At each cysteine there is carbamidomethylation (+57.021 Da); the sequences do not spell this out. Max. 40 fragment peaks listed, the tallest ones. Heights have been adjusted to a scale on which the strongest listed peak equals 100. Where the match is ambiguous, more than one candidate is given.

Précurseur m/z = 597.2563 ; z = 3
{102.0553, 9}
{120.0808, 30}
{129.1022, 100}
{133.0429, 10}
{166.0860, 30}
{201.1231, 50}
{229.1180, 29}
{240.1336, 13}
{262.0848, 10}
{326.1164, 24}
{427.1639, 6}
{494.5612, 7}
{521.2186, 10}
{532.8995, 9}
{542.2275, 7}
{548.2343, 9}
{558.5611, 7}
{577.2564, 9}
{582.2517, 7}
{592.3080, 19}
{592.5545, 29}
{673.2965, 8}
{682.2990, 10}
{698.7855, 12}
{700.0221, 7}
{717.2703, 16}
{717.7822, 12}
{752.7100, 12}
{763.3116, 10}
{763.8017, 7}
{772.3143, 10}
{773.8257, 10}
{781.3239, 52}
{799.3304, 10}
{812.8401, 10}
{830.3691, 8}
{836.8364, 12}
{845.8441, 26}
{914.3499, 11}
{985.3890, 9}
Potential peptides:
#1 VEKCCKADDKETCF (almost certain, 99%)
Modifications: only the fixed ones; Molecular formula: C72H116N20O27S3
Assignments: 781.32 -> y12++, 201.12 -> a2, 166.09 -> y1, 120.08 -> Imm-F, 229.12 -> b2, 845.84 -> y13++, 326.12 -> y2, 717.27 -> y11++, 836.84 -> y13-H2O++, 914.35 -> y7, 521.22 -> y12+++, 772.31 -> y12-H2O++, 799.33 -> y6, 133.04 -> Imm-C(cam), 262.08 -> int. TC, 682.30 -> b11++, 812.84 -> b13++, 985.39 -> y8, 102.06 -> Imm-E, 577.26 -> int. KCCK, 673.30 -> b11-H2O++, 427.16 -> y3

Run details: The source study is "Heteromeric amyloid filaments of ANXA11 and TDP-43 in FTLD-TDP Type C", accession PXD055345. Source species: Homo sapiens. Sample details: material: prefrontal cortex, sarkosyl-insoluble filament extract; clinical group: FTLD-TDP type C; extract: sarkosyl-insoluble, chymotrypsin digest; fraction: 1. The enzyme used for digestion was chymotrypsin. The peptide ions were fragmented by HCD; the mass spectrometer was Q Exactive Plus.